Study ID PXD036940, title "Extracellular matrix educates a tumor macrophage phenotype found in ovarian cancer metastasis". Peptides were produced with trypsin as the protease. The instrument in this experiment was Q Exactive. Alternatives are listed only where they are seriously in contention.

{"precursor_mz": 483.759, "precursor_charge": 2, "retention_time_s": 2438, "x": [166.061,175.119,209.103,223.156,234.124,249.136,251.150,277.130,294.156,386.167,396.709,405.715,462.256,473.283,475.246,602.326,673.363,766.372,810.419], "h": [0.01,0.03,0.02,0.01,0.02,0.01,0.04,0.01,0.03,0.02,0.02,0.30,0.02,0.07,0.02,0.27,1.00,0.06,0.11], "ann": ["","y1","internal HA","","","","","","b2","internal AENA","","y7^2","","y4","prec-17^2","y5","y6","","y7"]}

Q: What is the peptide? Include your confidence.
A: [Carbamyl]-IHAENAIR, probable, 90%

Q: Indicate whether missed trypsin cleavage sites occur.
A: No missed sites.

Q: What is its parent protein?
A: Charged multivesicular body protein 1b (CHMP1B, Q7LBR1), residues 50 to 57.

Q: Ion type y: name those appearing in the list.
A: y1, y4, y5, y6 and y7.